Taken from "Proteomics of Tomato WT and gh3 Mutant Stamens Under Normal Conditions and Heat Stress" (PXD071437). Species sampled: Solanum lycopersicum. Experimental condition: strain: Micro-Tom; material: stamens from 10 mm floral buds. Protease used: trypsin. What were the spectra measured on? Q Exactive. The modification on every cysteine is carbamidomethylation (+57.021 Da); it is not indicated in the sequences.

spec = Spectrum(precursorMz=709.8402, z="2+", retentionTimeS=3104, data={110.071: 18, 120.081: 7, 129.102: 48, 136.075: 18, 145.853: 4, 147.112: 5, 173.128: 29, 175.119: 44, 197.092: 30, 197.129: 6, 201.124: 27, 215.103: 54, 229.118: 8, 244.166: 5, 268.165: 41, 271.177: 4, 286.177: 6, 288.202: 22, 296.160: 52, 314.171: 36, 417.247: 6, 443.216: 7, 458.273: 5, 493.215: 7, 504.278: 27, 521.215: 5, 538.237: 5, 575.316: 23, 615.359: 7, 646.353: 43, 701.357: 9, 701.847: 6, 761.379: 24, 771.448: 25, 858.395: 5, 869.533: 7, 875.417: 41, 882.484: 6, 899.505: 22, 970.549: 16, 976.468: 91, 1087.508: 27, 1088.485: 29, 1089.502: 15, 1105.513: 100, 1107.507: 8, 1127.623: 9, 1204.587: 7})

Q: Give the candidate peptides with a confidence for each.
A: (+42.01)-ATVETNDAASELR
Chance of being right: 0.99
Alternative assignments: none

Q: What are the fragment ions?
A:
175.119  y1+ +R
288.202  y2+ +L
417.247  y3+ +E
504.278  y4+ +S
575.316  y5+ +A
646.353  y6+ +A
761.379  y7+ +D
875.417  y8+ +N
976.468  y9+ +T
1105.513  y10+ +E
1204.587  y11+ +V
215.103  b2+ +(+42.01)-AT
314.171  b3+ +V
443.216  b4+ +E
271.177  y2-NH3+
858.395  y8-NH3+
1087.508  y10-H2O+
1088.485  y10-NH3+
197.092  b2-H2O+
296.160  b3-H2O+
286.177  a3+
173.128  internal-TV-CO
201.124  internal-TV
229.118  internal-VE

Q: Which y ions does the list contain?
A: y1, y2, y3, y4, y5, y6, y7, y8, y9, y10 and y11.

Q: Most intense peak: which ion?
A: The ion at m/z 1105.513 is y10+, corresponding to the last 10 residues (ETNDAASELR), charge 1+.

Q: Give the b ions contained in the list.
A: b2, b3 and b4.